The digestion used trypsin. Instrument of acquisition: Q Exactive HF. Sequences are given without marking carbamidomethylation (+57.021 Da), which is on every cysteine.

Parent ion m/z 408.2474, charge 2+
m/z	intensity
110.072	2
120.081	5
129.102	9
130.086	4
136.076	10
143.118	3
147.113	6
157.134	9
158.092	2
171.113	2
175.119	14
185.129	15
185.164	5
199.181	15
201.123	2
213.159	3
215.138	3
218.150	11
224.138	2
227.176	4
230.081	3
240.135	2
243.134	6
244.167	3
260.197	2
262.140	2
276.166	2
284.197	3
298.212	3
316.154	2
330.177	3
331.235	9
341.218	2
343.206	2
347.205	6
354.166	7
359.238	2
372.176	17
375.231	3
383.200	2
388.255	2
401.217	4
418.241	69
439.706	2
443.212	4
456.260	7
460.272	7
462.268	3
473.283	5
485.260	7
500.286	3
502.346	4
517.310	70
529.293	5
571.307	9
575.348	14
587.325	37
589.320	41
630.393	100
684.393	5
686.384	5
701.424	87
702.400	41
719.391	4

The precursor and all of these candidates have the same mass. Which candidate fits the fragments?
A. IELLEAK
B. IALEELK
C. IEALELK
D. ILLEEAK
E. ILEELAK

Option E. Matched fragment ions of the b and y series: 5 for A, 5 for B, 4 for C, 5 for D and 8 for E.

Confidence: 0.99
Ion assignments: 129.102: y(1)-H2O, 130.086: y(1)-NH3, 147.113: y(1), 199.181: a(2), 201.123: y(2)-NH3, 218.150: y(2), 227.176: b(2), 331.235: y(3), 354.166: LEE-H2O internal, 372.176: LEE internal, 443.212: EELA internal, 460.272: y(4), 485.260: b(4), 571.307: y(5)-H2O, 589.320: y(5), 684.393: y(6)-H2O, 702.400: y(6)